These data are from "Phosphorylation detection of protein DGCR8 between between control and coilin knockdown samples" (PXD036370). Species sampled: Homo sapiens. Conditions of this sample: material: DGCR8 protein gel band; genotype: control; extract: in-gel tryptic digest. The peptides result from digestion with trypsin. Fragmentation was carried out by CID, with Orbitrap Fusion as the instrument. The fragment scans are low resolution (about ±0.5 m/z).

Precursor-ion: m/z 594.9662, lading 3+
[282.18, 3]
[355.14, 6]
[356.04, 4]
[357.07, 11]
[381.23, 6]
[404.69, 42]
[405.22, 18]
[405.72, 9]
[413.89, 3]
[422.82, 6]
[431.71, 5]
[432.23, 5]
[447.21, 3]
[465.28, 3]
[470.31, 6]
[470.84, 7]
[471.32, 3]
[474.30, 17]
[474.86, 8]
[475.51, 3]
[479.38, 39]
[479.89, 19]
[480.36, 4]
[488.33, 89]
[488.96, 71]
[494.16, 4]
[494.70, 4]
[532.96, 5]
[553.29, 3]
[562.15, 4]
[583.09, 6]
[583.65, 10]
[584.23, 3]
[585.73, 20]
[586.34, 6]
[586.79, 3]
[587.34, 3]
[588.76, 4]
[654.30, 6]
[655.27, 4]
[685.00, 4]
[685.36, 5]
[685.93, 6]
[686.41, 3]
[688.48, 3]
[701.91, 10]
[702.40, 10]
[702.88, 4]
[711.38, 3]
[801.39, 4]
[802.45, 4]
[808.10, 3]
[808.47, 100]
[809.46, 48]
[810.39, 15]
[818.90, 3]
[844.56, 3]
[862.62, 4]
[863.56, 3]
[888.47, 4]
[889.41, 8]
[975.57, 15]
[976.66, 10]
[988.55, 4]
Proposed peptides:
* KHDPPLSSIPC[+47.9847]LHYK (85%)
* another sequence or form (15%)
Modifications: trioxidation on C11
Chemical formula: C79H123N21O24S
Precursor mass error: -0.2 ppm
Matched intensity: 50%
Bond coverage: 6 of 14
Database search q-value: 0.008
Source protein: Microprocessor complex subunit DGCR8 (DGCR8, Q8WYQ5)
Assignments: b(3) = 381.23; y(6)++ = 404.69; y(3) = 447.21; b(9)-H2O++ = 479.38; b(9)++ = 488.33; b(6) = 688.48; y(12)++ = 701.91; y(5) = 711.38; y(6) = 808.47; y(6) iso1 = 809.46; b(8) = 862.62; b(8) iso1 = 863.56; b(9) = 975.57; b(9) iso1 = 976.66